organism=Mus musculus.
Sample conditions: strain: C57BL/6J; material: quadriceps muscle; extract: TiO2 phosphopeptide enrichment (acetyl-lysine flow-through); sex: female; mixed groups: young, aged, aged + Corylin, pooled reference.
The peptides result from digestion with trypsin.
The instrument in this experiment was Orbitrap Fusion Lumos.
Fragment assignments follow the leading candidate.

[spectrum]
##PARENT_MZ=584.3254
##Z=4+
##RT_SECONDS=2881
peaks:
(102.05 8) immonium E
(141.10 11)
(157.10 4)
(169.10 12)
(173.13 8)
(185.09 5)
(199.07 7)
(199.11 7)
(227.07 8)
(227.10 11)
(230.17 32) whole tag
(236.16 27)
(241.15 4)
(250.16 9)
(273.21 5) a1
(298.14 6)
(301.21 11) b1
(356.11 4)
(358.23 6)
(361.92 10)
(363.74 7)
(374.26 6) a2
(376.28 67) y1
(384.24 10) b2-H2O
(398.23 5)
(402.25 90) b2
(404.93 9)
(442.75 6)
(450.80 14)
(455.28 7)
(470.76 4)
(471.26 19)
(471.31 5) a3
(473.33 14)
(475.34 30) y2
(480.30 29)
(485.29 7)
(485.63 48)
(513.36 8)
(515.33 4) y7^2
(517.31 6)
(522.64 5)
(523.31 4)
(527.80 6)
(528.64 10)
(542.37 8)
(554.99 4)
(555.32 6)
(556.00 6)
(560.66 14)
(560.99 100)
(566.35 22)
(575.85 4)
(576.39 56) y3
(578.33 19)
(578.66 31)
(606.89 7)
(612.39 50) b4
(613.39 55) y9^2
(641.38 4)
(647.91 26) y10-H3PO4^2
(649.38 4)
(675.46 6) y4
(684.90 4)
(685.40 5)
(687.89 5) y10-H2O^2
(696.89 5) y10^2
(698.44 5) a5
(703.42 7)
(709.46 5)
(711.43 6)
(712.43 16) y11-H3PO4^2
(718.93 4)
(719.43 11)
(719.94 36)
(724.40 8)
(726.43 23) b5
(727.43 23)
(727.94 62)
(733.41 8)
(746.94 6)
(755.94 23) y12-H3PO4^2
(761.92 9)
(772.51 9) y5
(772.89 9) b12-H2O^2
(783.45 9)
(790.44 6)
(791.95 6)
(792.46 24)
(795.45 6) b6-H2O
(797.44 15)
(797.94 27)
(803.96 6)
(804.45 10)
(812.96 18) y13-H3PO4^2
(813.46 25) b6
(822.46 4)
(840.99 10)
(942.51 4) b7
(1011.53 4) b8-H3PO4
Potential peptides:
#1 (+229.16)-ATPLNSES(+79.97)PVRTPVTVK(+229.16), 0.98
Modifications: a TMT 6/10/11-plex tag on the N-terminus, phosphorylation on S8 and a TMT 6/10/11-plex tag on K17; Formula: C94[13C]8H175N24[15N]2O33P; Mass error: -1.6 ppm; Intensity explained: 41%; Bonds covered: 13 of 16; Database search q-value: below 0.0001; Protein: C2 domain-containing protein 2 (C2cd2, E9Q3C1); Protein's organism: Mus musculus; Residues whose order the peaks leave open: P3-L4, P9-V10, R11-T12